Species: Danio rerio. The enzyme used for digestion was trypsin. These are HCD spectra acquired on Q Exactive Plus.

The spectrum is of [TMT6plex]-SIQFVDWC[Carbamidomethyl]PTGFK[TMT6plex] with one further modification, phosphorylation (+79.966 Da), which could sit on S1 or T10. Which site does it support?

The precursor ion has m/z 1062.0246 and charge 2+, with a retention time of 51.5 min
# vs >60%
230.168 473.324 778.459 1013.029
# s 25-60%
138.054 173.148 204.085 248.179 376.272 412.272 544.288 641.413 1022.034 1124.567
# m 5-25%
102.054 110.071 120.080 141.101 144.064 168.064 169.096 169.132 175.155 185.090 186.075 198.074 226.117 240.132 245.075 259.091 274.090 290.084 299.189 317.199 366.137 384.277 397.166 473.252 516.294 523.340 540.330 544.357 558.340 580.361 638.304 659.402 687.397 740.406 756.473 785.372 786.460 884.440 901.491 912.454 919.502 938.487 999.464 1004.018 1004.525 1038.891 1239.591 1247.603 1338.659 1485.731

S1 is the site: [TMT6plex]-S[Phospho]IQFVDWC[Carbamidomethyl]PTGFK[TMT6plex]. On the basis of y5 at 778.459, y7 at 1124.567 and y8 at 1239.591, the site that fits is S1, not T10.

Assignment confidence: firm, 99%
Fragment matches: [(230.168, "intact tag"), (1013.029, "p-H3PO4(2+)"), (778.459, "y5"), (376.272, "y1"), (1124.567, "y7"), (412.272, "b2-H3PO4"), (901.491, "b6-H3PO4"), (1239.591, "y8"), (580.361, "y3"), (938.487, "y6"), (120.080, "immonium F"), (397.166, "b1"), (540.330, "b3-H3PO4"), (999.464, "b6"), (687.397, "b4-H3PO4"), (638.304, "b3"), (884.440, "b5"), (523.340, "y2"), (786.460, "b5-H3PO4"), (785.372, "b4"), (1485.731, "y10"), (1247.603, "b8-H3PO4"), (1338.659, "y9")]